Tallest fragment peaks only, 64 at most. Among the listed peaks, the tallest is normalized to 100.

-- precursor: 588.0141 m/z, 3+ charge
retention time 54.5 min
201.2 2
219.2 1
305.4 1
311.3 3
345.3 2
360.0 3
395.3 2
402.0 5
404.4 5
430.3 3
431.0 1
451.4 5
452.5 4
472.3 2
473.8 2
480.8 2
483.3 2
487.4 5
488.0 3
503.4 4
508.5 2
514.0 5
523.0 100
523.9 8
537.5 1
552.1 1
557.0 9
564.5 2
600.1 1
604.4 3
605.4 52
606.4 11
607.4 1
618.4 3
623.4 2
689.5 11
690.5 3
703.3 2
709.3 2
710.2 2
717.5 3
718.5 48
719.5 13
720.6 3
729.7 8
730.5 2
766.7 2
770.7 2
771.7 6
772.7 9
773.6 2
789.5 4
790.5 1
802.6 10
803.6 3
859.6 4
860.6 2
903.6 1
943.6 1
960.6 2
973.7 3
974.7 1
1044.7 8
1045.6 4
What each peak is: 451.4 is y1+ +K(itraq8), 508.5 is y2+ +G, 605.4 is y3+ +D(-h2o), 718.5 is y4+ +I, 789.5 is y5+ +A, 903.6 is y6+ +N, 960.6 is y7+ +G, 480.8 is y7++, 404.4 is b1+ +(itraq8)-V, 503.4 is b2+ +V, 618.4 is b3+ +D, 689.5 is b4+ +A, 802.6 is b5+ +L, 859.6 is b6+ +G, 430.3 is b6++, 973.7 is b7+ +N, 487.4 is b7++, 1044.7 is b8+ +A, 523.0 is b8++, 514.0 is b8-H2O++, 606.4 is y3+ 13C, 690.5 is b4+ 13C, 719.5 is y4+ 13C, 790.5 is y5+ 13C, 803.6 is b5+ 13C, 860.6 is b6+ 13C, 974.7 is b7+ 13C, 1045.6 is b8+ 13C
Potential peptides: {"(itraq8)-VVDALGNAID(-h2o)GK(itraq8)": "strong, 85%"}
Modifications: an iTRAQ 8-plex tag on the N-terminus, dehydration on D10 and an iTRAQ 8-plex tag on K12
Formula: C64[13C]14H132N20[15N]2O23
Monoisotopic mass: 1761.0246 Da
Precursor error: -2.3 ppm
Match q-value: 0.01

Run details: The sample derives from Rattus rattus. Conditions of this sample: material: INS-1E insulinoma cells; strain: INS-1E. The sample was digested using trypsin. Mass spectrometer: LTQ Orbitrap Velos. Fragmentation method: CID. The fragment scans are low resolution (about ±0.5 m/z).